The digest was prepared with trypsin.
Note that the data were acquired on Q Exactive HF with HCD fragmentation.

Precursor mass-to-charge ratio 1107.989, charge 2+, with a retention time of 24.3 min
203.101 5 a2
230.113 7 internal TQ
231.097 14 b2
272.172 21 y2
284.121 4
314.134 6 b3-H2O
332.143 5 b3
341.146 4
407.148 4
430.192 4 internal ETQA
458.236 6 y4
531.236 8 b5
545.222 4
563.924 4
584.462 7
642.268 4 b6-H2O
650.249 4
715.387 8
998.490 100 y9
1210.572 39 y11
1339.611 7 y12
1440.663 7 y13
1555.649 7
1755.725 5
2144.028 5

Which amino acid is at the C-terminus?
R, that is, arginine.

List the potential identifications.
TETQAEDTEPDPGESK[Acetyl]GEPR
Probability correct: 0.99

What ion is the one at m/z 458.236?
The identity of the m/z 458.236 peak is y4: the last 4 residues (GEPR), charge 1+.

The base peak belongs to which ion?
At m/z 998.490 the ion is y9, which denotes the last 9 residues (PGESKGEPR), charge 1+.

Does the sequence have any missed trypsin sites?
Zero.

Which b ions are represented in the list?
b2, b3 and b5.